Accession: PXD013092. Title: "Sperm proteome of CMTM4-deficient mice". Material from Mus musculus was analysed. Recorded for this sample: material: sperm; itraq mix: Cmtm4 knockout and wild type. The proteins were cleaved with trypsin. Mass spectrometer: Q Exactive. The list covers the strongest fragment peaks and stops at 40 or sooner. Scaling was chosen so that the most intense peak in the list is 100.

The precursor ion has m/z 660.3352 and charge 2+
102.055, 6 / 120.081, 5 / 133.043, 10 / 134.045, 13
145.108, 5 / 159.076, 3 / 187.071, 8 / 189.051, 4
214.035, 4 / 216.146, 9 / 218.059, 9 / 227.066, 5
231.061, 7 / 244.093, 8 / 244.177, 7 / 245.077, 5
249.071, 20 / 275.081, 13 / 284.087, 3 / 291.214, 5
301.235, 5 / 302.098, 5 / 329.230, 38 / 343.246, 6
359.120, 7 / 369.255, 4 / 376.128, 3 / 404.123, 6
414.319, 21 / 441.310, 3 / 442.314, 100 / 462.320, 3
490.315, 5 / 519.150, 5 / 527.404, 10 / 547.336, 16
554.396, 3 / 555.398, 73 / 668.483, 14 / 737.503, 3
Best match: [+144.1021]-ALLLLC[+57.0215]GGEDD
Posterior probability: 99%
PTMs: an iTRAQ 4-plex tag on the N-terminus and carbamidomethylation on C6
Calculated monoisotopic mass: 1318.6561 Da
Precursor error: -0.2 ppm
Bonds covered: 7 of 10
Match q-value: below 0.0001
Source protein: Annexin A5 (Anxa5, P48036)
Protein positions: 309-319
Protein's organism: Mus musculus
Measured neutral mass: 1318.656 Da
Order not shown by the fragments: C6-E9
Explained peaks:
* 134.045 = y1
* 249.071 = y2
* 216.146 = b1
* 329.230 = b2
* 442.314 = b3
* 555.398 = b4
* 668.483 = b5
* 231.061 = y2-H2O
* 301.235 = a2
* 414.319 = a3
* 527.404 = a4
* 159.076 = int. GE-CO
* 187.071 = int. GE
* 218.059 = int. C[+57.0215]G
* 227.066 = int. ED-H2O
* 244.093 = int. GGE
* 245.077 = int. ED
* 275.081 = int. C[+57.0215]GG
* 284.087 = int. GED-H2O
* 302.098 = int. GED
* 359.120 = int. GGED
* 404.123 = int. C[+57.0215]GGE
* 102.055 = immonium E
* 133.043 = immonium C(cam)
* 145.108 = intact tag